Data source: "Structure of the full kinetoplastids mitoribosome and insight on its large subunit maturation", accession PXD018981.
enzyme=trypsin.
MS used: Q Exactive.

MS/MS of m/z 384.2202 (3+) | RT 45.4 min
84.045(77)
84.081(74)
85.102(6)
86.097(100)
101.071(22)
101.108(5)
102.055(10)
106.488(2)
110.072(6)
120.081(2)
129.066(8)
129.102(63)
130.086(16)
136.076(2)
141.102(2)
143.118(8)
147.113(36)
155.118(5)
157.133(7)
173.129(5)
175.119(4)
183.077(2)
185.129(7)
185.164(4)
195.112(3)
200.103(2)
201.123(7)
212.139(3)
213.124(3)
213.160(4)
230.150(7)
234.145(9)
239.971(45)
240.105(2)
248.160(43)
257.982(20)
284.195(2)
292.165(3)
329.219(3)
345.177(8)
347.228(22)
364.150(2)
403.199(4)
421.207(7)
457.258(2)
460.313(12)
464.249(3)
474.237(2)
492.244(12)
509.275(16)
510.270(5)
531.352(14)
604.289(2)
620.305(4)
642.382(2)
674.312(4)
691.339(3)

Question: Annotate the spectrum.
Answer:
84.045  immonium E-18
84.081  immonium K-17
86.097  immonium L/I
101.071  immonium Q
101.108  a1
102.055  immonium E
129.102  y1-18
130.086  y1-17
136.076  immonium Y
147.113  y1
230.150  y2-18
248.160  y2
284.195  internal-ALV
292.165  b2
329.219  y3-18
347.228  y3
364.150  internal-YEA
403.199  b3-18
421.207  b3
460.313  y4
464.249  a4
474.237  b4-18
492.244  b4
531.352  y5
620.305  b5
642.382  y6-17
674.312  b6-17
691.339  b6

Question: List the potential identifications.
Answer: KYEAQALVTK (99%)

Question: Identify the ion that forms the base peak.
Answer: The ion immonium L/I accounts for m/z 86.097: the immonium ion of leucine or isoleucine.

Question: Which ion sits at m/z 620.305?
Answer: m/z 620.305 = b5; the first 5 residues (KYEAQ), charge 1+.